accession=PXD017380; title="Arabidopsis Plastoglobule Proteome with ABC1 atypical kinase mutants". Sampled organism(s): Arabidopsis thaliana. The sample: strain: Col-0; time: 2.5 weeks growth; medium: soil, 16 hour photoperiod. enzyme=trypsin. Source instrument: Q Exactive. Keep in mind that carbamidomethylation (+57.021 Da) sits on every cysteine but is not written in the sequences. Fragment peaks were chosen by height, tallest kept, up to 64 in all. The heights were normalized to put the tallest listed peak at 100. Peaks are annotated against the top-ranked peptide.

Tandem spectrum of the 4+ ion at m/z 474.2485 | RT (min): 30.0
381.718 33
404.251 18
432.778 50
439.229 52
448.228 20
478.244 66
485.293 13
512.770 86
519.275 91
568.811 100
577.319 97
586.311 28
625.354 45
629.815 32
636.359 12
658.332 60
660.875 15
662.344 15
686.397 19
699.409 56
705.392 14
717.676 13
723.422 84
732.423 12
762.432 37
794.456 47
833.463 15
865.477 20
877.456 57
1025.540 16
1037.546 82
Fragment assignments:
478.244	y4
577.319	y5
762.432	y7
381.718	y7^2+
877.456	y8
439.229	y8^2+
512.770	y9^2+
586.311	y10^2+
629.815	y11^2+
658.332	y12^2+
636.359	b6
448.228	b4-18
Ranked matches: {"KHEAIGSFFDGKVTAMR": "very high, 99%"}
Cleavages seen: 8 of 16
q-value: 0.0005
Residues whose order the peaks leave open: K1-I5, G11-K12, T14-R17